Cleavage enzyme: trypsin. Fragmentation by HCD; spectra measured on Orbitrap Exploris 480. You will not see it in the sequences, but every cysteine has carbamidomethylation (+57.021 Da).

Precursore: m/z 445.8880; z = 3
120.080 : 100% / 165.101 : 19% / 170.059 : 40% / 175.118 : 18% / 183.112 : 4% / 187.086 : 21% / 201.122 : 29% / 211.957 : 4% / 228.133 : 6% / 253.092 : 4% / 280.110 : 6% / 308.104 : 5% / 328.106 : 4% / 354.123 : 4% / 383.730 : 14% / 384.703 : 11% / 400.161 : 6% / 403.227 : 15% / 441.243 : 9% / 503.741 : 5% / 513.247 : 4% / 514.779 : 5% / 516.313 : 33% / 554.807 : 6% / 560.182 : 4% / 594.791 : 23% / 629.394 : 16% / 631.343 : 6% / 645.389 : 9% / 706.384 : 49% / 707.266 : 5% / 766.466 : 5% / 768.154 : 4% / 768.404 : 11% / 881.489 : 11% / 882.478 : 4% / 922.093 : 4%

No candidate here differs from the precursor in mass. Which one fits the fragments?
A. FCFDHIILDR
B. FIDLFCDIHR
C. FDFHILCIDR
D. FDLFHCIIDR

A: FCFDHIILDR.

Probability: 99%
Identified fragments: 120.080 F immonium | 516.313 y4 | 594.791 y9^2 | 175.118 y1 | 629.394 y5 | 403.227 y3 | 383.730 y6^2 | 881.489 y7 | 441.243 y7^2 | 280.110 a2 | 400.161 internal-FDH | 514.779 y8^2 | 707.266 b5 | 766.466 y6 | 308.104 b2 | 253.092 internal-DH